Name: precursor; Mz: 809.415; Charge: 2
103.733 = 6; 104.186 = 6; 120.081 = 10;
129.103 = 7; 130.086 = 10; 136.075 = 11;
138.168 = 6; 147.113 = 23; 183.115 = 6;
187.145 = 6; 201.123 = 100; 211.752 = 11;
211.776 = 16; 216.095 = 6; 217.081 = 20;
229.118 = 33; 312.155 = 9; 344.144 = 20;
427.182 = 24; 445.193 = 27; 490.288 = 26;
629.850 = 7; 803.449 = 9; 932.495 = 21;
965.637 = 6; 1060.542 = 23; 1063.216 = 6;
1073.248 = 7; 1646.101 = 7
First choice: DIDTLQEEAITEIK
Assignment confidence: very strong, 99%
Modified residues: none | Chemical formula: C69H116N16O28 | Share of listed intensity explained: 73% | Protein: Protein YwqH (ywqH, P96720) | Protein's organism: Bacillus subtilis
Peak assignments:
103.733 = 6 (?); 104.186 = 6 (?); 120.081 = 10 (?);
129.103 = 7 (y1-18); 130.086 = 10 (y1-17); 136.075 = 11 (?);
138.168 = 6 (?); 147.113 = 23 (y1); 183.115 = 6 (?);
187.145 = 6 (?); 201.123 = 100 (a2); 211.752 = 11 (?);
211.776 = 16 (?); 216.095 = 6 (?); 217.081 = 20 (DT internal);
229.118 = 33 (b2); 312.155 = 9 (?); 344.144 = 20 (b3);
427.182 = 24 (b4-18); 445.193 = 27 (b4); 490.288 = 26 (y4);
629.850 = 7 (?); 803.449 = 9 (y7); 932.495 = 21 (y8);
965.637 = 6 (?); 1060.542 = 23 (y9); 1063.216 = 6 (?);
1073.248 = 7 (?); 1646.101 = 7 (?)

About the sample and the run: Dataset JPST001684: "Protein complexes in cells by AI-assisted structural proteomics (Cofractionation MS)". Sample organism: Bacillus subtilis subsp. subtilis str. 168. Conditions of this sample: strain: 168. Proteolysis was carried out with trypsin. Tandem mass spectra were obtained on Q Exactive.